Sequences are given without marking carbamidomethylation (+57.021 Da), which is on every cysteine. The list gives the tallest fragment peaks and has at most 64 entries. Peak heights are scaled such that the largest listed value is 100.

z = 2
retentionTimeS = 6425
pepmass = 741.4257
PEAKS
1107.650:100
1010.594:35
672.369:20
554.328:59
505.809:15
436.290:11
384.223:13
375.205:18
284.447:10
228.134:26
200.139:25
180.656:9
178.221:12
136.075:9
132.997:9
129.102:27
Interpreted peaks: 672.37 -> y6, 1010.59 -> y9 +PLK, 505.81 -> y9++, 1107.65 -> y10 +P, 554.33 -> y10++, 228.13 -> b2 +NL, 375.21 -> b3 +F, 200.14 -> a2, 436.29 -> internal-PPLK
Hits:
1. NLFPPLKPETVAR | 0.90
Modified residues: none; Chemical formula: C69H112N18O18; Precursor error: -2.3 ppm; Share of listed intensity explained: 78%; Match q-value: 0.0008; Organism: Homo sapiens; Cleavage: one end was not made by the enzyme; Order not fixed by the main ion series: N1-L2, P5-K7, P8-R13

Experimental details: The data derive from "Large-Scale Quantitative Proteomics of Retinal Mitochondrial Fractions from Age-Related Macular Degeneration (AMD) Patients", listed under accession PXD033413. The sample was prepared from Homo sapiens. Experimental condition: material: retinal pigment epithelium, organelle-enriched fraction; clinical group: no AMD (Minnesota Grading System stage 1). Protease used: trypsin. Instrument for these spectra: Orbitrap Fusion Lumos.